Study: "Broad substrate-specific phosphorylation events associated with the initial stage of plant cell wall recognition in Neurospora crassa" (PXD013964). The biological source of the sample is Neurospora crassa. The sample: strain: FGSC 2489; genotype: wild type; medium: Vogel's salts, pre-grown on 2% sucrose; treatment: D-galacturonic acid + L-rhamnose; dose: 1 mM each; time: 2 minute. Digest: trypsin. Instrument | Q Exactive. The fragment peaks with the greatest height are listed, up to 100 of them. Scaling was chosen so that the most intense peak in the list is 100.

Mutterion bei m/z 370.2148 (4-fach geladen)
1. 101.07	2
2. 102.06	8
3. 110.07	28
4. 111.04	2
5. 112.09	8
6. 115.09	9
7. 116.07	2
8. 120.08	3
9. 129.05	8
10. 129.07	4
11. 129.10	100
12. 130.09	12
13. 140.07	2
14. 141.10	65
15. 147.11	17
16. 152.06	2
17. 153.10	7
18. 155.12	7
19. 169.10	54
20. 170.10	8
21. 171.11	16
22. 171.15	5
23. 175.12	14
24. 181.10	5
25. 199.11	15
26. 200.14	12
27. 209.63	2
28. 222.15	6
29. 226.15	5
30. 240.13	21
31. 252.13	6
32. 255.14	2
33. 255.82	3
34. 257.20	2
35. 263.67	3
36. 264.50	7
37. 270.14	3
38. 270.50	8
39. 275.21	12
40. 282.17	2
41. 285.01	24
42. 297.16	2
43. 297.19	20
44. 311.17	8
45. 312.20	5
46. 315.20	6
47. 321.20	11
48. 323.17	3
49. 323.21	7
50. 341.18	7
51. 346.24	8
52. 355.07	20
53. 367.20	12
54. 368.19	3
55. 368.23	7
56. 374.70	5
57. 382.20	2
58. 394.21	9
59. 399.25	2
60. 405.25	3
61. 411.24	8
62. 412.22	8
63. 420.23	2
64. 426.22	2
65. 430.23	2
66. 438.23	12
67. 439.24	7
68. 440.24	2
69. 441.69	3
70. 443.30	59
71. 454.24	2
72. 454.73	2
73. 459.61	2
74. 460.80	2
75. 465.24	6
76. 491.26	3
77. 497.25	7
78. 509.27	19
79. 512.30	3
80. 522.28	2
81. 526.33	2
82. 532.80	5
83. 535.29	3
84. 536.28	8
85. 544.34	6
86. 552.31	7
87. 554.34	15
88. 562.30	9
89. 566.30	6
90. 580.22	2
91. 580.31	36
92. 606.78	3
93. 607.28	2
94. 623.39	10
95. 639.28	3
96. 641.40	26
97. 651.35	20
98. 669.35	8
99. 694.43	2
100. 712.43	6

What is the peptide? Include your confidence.
* ETKPAAAPAPTPAKK | 0.99

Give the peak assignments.
a1 at 102.06, y1-H2O at 129.10, y1-NH3 at 130.09, y1 at 147.11, y4^2 at 222.15, int(PAA) at 240.13, int(APT-H2O) at 252.13, b5-H2O^2 at 255.14, y2-H2O at 257.20, y5-H2O^2 at 263.67, int(APT) at 270.14, y8^3 at 270.50, y2 at 275.21, int(KPA) at 297.19, int(PAAA) at 311.17, y6-H2O^2 at 312.20, y6^2 at 321.20, b3-H2O at 341.18, y3 at 346.24, int(PAPT) at 367.20, int(KPAA) at 368.23, b8-H2O^2 at 374.70, y8^2 at 405.25, b4-H2O at 438.23, y4 at 443.30, b5-H2O at 509.27, y5-H2O at 526.33, int(PAPTPA) at 535.29, y5 at 544.34, b6-H2O at 580.31, y6-H2O at 623.39, y6 at 641.40, b7-H2O at 651.35, b7 at 669.35, y7-H2O at 694.43, y7 at 712.43